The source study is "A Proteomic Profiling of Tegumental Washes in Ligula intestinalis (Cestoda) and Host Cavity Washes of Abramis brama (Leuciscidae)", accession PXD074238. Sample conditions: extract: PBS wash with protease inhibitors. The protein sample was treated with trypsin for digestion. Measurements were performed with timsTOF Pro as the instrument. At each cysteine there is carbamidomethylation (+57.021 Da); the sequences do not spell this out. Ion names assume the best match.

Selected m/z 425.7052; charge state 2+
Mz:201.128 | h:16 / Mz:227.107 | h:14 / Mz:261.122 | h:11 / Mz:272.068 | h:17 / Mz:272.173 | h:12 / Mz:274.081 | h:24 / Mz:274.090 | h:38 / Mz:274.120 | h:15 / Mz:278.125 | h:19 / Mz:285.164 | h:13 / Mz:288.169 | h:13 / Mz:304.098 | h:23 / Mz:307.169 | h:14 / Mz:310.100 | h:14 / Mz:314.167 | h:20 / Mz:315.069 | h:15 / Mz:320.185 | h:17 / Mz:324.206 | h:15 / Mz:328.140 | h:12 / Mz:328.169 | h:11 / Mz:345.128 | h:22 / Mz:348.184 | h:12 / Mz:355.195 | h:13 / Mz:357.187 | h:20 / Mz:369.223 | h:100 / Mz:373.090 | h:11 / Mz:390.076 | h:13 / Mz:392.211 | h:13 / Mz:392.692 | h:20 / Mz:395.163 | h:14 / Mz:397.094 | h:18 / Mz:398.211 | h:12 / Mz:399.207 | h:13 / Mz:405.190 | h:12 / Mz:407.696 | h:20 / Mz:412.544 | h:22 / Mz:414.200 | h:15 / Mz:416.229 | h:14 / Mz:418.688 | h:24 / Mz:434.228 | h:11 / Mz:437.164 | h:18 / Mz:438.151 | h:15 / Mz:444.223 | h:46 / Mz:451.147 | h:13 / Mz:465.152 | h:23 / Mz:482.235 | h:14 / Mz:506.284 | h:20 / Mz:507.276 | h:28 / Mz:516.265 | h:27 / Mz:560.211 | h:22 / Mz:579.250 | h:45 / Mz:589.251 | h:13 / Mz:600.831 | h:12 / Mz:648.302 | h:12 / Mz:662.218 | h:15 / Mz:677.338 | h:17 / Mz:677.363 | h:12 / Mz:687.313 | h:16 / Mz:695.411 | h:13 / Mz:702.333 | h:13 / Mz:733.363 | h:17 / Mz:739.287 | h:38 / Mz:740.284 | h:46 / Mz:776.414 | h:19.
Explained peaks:
272.173: y2 +PR
369.223: y3 +P
506.284: y4 +H
274.090: b2 +[+27.9949]-MN
345.128: b3 +A
465.152: b4-NH3
First choice: [+27.9949]-MNAHPPR 60%
Neutral mass: 849.396 Da